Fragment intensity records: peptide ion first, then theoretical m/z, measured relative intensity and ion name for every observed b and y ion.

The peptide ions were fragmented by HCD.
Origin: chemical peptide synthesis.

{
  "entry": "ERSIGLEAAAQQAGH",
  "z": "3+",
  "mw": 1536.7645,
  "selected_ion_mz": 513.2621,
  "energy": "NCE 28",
  "peaks": [
  {"mass": 156.077, "rel": 0.33, "ann": "y1"},
  {"mass": 206.601, "rel": 0.01, "ann": "y4++"},
  {"mass": 213.098, "rel": 0.30, "ann": "y2"},
  {"mass": 270.630, "rel": 0.17, "ann": "y5++"},
  {"mass": 284.135, "rel": 0.43, "ann": "y3"},
  {"mass": 286.151, "rel": 0.02, "ann": "b2"},
  {"mass": 306.148, "rel": 0.27, "ann": "y6++"},
  {"mass": 328.690, "rel": 0.09, "ann": "b6++"},
  {"mass": 341.667, "rel": 0.17, "ann": "y7++"},
  {"mass": 373.183, "rel": 0.02, "ann": "b3"},
  {"mass": 377.186, "rel": 0.13, "ann": "y8++"},
  {"mass": 393.211, "rel": 0.45, "ann": "b7++"},
  {"mass": 412.194, "rel": 0.43, "ann": "y4"},
  {"mass": 428.730, "rel": 0.73, "ann": "b8++"},
  {"mass": 464.248, "rel": 0.28, "ann": "b9++"},
  {"mass": 486.267, "rel": 0.09, "ann": "b4"},
  {"mass": 499.767, "rel": 0.05, "ann": "b10++"},
  {"mass": 540.253, "rel": 0.44, "ann": "y5"},
  {"mass": 543.289, "rel": 0.41, "ann": "b5"},
  {"mass": 563.796, "rel": 0.01, "ann": "b11++"},
  {"mass": 611.290, "rel": 1.00, "ann": "y6"},
  {"mass": 627.826, "rel": 0.02, "ann": "b12++"},
  {"mass": 656.373, "rel": 0.58, "ann": "b6"},
  {"mass": 663.344, "rel": 0.01, "ann": "b13++"},
  {"mass": 682.327, "rel": 0.53, "ann": "y7"},
  {"mass": 753.364, "rel": 0.33, "ann": "y8"},
  {"mass": 785.415, "rel": 0.75, "ann": "b7"},
  {"mass": 856.452, "rel": 0.48, "ann": "b8"},
  {"mass": 882.406, "rel": 0.05, "ann": "y9"},
  {"mass": 927.489, "rel": 0.22, "ann": "b9"},
  {"mass": 998.527, "rel": 0.08, "ann": "b10"},
  {"mass": 1126.585, "rel": 0.02, "ann": "b11"}
]
}

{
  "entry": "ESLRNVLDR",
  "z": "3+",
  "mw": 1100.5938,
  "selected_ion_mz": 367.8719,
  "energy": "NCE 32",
  "peaks": [
  {"mass": 175.119, "rel": 1.00, "ann": "y1"},
  {"mass": 290.146, "rel": 0.75, "ann": "y2"},
  {"mass": 386.725, "rel": 0.19, "ann": "y6++"},
  {"mass": 403.230, "rel": 1.00, "ann": "y3"},
  {"mass": 443.267, "rel": 0.18, "ann": "y7++"},
  {"mass": 486.267, "rel": 0.03, "ann": "b4"},
  {"mass": 486.783, "rel": 0.23, "ann": "y8++"},
  {"mass": 502.298, "rel": 0.08, "ann": "y4"},
  {"mass": 600.310, "rel": 0.04, "ann": "b5"},
  {"mass": 616.341, "rel": 0.10, "ann": "y5"}
]
}

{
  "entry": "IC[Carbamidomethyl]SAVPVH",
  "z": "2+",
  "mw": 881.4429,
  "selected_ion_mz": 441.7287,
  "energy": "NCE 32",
  "peaks": [
  {"mass": 156.077, "rel": 0.71, "ann": "y1"},
  {"mass": 255.145, "rel": 0.07, "ann": "y2"},
  {"mass": 274.122, "rel": 0.11, "ann": "b2"},
  {"mass": 352.198, "rel": 1.00, "ann": "y3"},
  {"mass": 361.154, "rel": 0.02, "ann": "b3"},
  {"mass": 385.187, "rel": 0.05, "ann": "y7++"},
  {"mass": 432.191, "rel": 0.01, "ann": "b4"},
  {"mass": 451.266, "rel": 0.09, "ann": "y4"},
  {"mass": 522.303, "rel": 0.06, "ann": "y5"},
  {"mass": 609.336, "rel": 0.20, "ann": "y6"},
  {"mass": 769.366, "rel": 0.10, "ann": "y7"}
]
}

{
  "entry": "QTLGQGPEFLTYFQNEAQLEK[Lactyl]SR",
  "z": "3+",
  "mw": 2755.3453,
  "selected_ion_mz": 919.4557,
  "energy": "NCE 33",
  "peaks": [
  {"mass": 175.119, "rel": 0.93, "ann": "y1"},
  {"mass": 230.114, "rel": 0.21, "ann": "b2"},
  {"mass": 262.151, "rel": 0.31, "ann": "y2"},
  {"mass": 400.219, "rel": 0.23, "ann": "b4"},
  {"mass": 462.267, "rel": 0.62, "ann": "y3"},
  {"mass": 591.310, "rel": 0.44, "ann": "y4"},
  {"mass": 704.394, "rel": 0.66, "ann": "y5"},
  {"mass": 811.394, "rel": 0.37, "ann": "b8"},
  {"mass": 832.452, "rel": 0.33, "ann": "y6"},
  {"mass": 903.489, "rel": 1.00, "ann": "y7"},
  {"mass": 1146.575, "rel": 0.81, "ann": "y9"},
  {"mass": 1274.634, "rel": 0.49, "ann": "y10"},
  {"mass": 1421.702, "rel": 0.35, "ann": "y11"}
]
}

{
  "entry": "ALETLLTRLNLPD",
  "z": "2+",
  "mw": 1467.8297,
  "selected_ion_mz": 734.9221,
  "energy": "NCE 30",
  "peaks": [
  {"mass": 134.045, "rel": 0.05, "ann": "y1"},
  {"mass": 185.128, "rel": 0.16, "ann": "b2"},
  {"mass": 231.098, "rel": 1.00, "ann": "y2"},
  {"mass": 314.171, "rel": 0.07, "ann": "b3"},
  {"mass": 344.182, "rel": 0.11, "ann": "y3"},
  {"mass": 415.219, "rel": 0.06, "ann": "b4"},
  {"mass": 619.877, "rel": 0.03, "ann": "b11++"},
  {"mass": 668.403, "rel": 0.06, "ann": "b12++"},
  {"mass": 727.410, "rel": 0.08, "ann": "y6"},
  {"mass": 828.457, "rel": 0.13, "ann": "y7"},
  {"mass": 941.541, "rel": 0.30, "ann": "y8"},
  {"mass": 1011.620, "rel": 0.03, "ann": "b9"},
  {"mass": 1054.625, "rel": 0.13, "ann": "y9"},
  {"mass": 1125.663, "rel": 0.19, "ann": "b10"},
  {"mass": 1155.673, "rel": 0.10, "ann": "y10"},
  {"mass": 1238.747, "rel": 0.35, "ann": "b11"},
  {"mass": 1284.716, "rel": 0.05, "ann": "y11"}
]
}

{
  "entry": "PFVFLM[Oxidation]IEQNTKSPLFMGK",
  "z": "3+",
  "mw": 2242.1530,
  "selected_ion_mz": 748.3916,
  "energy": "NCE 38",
  "peaks": [
  {"mass": 147.113, "rel": 0.20, "ann": "y1"},
  {"mass": 204.134, "rel": 0.35, "ann": "y2"},
  {"mass": 245.128, "rel": 1.00, "ann": "b2"},
  {"mass": 335.175, "rel": 0.28, "ann": "y3"},
  {"mass": 344.197, "rel": 0.37, "ann": "b3"},
  {"mass": 482.243, "rel": 0.20, "ann": "y4"},
  {"mass": 491.265, "rel": 0.08, "ann": "b4"},
  {"mass": 595.327, "rel": 0.06, "ann": "y5"},
  {"mass": 604.349, "rel": 0.06, "ann": "b5"},
  {"mass": 690.353, "rel": 0.05, "ann": "y12++"},
  {"mass": 692.380, "rel": 0.36, "ann": "y6"},
  {"mass": 746.895, "rel": 0.02, "ann": "y13++"},
  {"mass": 751.385, "rel": 0.06, "ann": "b6"},
  {"mass": 779.412, "rel": 0.24, "ann": "y7"},
  {"mass": 820.413, "rel": 0.05, "ann": "y14++"},
  {"mass": 864.469, "rel": 0.02, "ann": "b7"},
  {"mass": 907.507, "rel": 0.07, "ann": "y8"},
  {"mass": 1008.555, "rel": 0.08, "ann": "y9"},
  {"mass": 1122.598, "rel": 0.09, "ann": "y10"},
  {"mass": 1250.656, "rel": 0.03, "ann": "y11"},
  {"mass": 1379.699, "rel": 0.07, "ann": "y12"}
]
}

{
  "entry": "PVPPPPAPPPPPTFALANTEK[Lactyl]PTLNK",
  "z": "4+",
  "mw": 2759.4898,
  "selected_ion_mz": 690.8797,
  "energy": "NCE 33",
  "peaks": [
  {"mass": 147.113, "rel": 0.19, "ann": "y1"},
  {"mass": 197.128, "rel": 0.19, "ann": "b2"},
  {"mass": 261.156, "rel": 0.28, "ann": "y2"},
  {"mass": 294.181, "rel": 0.12, "ann": "b3"},
  {"mass": 374.240, "rel": 0.12, "ann": "y3"},
  {"mass": 386.732, "rel": 0.04, "ann": "y6++"},
  {"mass": 391.234, "rel": 0.26, "ann": "b4"},
  {"mass": 475.287, "rel": 0.03, "ann": "y4"},
  {"mass": 488.287, "rel": 0.28, "ann": "b5"},
  {"mass": 501.777, "rel": 0.03, "ann": "y8++"},
  {"mass": 572.340, "rel": 1.00, "ann": "y5"},
  {"mass": 656.377, "rel": 0.99, "ann": "b7"},
  {"mass": 686.378, "rel": 0.03, "ann": "y12++"},
  {"mass": 753.429, "rel": 0.03, "ann": "b8"},
  {"mass": 772.456, "rel": 0.31, "ann": "y6"},
  {"mass": 850.482, "rel": 0.03, "ann": "b9"},
  {"mass": 901.499, "rel": 0.24, "ann": "y7"},
  {"mass": 907.488, "rel": 0.29, "ann": "y16++"},
  {"mass": 956.015, "rel": 0.15, "ann": "y17++"},
  {"mass": 1002.547, "rel": 0.22, "ann": "y8"},
  {"mass": 1004.541, "rel": 0.20, "ann": "y18++"},
  {"mass": 1053.068, "rel": 0.05, "ann": "y19++"},
  {"mass": 1116.589, "rel": 0.32, "ann": "y9"},
  {"mass": 1187.627, "rel": 0.15, "ann": "y10"},
  {"mass": 1716.917, "rel": 0.03, "ann": "y15"}
]
}

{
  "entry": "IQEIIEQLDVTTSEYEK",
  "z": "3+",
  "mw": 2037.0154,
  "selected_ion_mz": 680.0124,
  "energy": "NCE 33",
  "peaks": [
  {"mass": 147.113, "rel": 0.11, "ann": "y1"},
  {"mass": 242.150, "rel": 0.44, "ann": "b2"},
  {"mass": 276.155, "rel": 0.13, "ann": "y2"},
  {"mass": 371.193, "rel": 1.00, "ann": "b3"},
  {"mass": 439.219, "rel": 0.40, "ann": "y3"},
  {"mass": 484.277, "rel": 0.92, "ann": "b4"},
  {"mass": 568.261, "rel": 0.12, "ann": "y4"},
  {"mass": 597.361, "rel": 0.31, "ann": "b5"},
  {"mass": 655.293, "rel": 0.39, "ann": "y5"},
  {"mass": 726.403, "rel": 0.18, "ann": "b6"},
  {"mass": 756.341, "rel": 0.56, "ann": "y6"},
  {"mass": 854.462, "rel": 0.14, "ann": "b7"},
  {"mass": 857.389, "rel": 0.96, "ann": "y7"},
  {"mass": 956.457, "rel": 0.35, "ann": "y8"},
  {"mass": 967.546, "rel": 0.03, "ann": "b8"},
  {"mass": 1071.484, "rel": 0.60, "ann": "y9"},
  {"mass": 1082.573, "rel": 0.05, "ann": "b9"},
  {"mass": 1184.568, "rel": 0.18, "ann": "y10"}
]
}

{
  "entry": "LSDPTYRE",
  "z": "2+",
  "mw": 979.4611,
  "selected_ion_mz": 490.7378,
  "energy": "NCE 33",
  "peaks": [
  {"mass": 201.123, "rel": 0.09, "ann": "b2"},
  {"mass": 304.162, "rel": 0.02, "ann": "y2"},
  {"mass": 316.150, "rel": 0.03, "ann": "b3"},
  {"mass": 333.166, "rel": 0.17, "ann": "y5++"},
  {"mass": 390.680, "rel": 0.02, "ann": "y6++"},
  {"mass": 467.225, "rel": 0.05, "ann": "y3"},
  {"mass": 568.273, "rel": 0.12, "ann": "y4"},
  {"mass": 665.325, "rel": 1.00, "ann": "y5"},
  {"mass": 780.352, "rel": 0.18, "ann": "y6"},
  {"mass": 867.384, "rel": 0.24, "ann": "y7"}
]
}

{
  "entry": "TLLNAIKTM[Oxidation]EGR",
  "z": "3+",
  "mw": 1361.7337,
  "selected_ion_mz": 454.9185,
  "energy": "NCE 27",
  "peaks": [
  {"mass": 215.139, "rel": 0.32, "ann": "b2"},
  {"mass": 232.140, "rel": 0.05, "ann": "y2"},
  {"mass": 328.223, "rel": 0.02, "ann": "b3"},
  {"mass": 361.183, "rel": 0.02, "ann": "y3"},
  {"mass": 369.184, "rel": 0.07, "ann": "y6++"},
  {"mass": 425.726, "rel": 0.11, "ann": "y7++"},
  {"mass": 461.245, "rel": 0.15, "ann": "y8++"},
  {"mass": 508.218, "rel": 0.02, "ann": "y4"},
  {"mass": 518.266, "rel": 0.44, "ann": "y9++"},
  {"mass": 566.308, "rel": 0.06, "ann": "b10++"},
  {"mass": 574.808, "rel": 1.00, "ann": "y10++"},
  {"mass": 609.266, "rel": 0.14, "ann": "y5"},
  {"mass": 631.350, "rel": 0.07, "ann": "y11++"},
  {"mass": 737.361, "rel": 0.15, "ann": "y6"},
  {"mass": 850.445, "rel": 0.05, "ann": "y7"},
  {"mass": 921.482, "rel": 0.02, "ann": "y8"}
]
}